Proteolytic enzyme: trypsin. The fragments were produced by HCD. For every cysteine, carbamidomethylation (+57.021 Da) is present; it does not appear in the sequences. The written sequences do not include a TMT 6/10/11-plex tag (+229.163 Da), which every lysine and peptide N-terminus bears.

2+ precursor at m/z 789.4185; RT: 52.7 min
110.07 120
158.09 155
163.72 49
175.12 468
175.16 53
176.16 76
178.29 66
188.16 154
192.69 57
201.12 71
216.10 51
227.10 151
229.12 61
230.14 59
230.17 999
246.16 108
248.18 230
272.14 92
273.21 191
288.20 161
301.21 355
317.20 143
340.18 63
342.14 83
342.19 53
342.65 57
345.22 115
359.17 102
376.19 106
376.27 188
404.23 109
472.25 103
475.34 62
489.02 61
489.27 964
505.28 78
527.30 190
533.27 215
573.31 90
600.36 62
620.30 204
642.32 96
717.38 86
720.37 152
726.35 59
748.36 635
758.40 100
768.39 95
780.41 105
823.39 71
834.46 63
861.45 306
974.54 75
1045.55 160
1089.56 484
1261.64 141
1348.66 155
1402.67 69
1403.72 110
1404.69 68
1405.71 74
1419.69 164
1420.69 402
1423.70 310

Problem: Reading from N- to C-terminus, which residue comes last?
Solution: Arginine [R].

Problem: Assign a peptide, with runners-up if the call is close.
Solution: SSESQILDLSNR
Probability correct: 0.99

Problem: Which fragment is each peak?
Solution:
158.09 y1-NH3
175.12 y1
201.12 int LS
216.10 int SQ
230.17 cleaved tag
272.14 y2-NH3
317.20 b1
359.17 y3-NH3
376.19 y3
404.23 b2
472.25 y4-NH3
489.27 y4
505.28 a3
533.27 b3
620.30 b4
717.38 y6
720.37 a5
748.36 b5
780.41 precursor-H2O^2
861.45 b6
1089.56 b8
1261.64 y11
1403.72 b11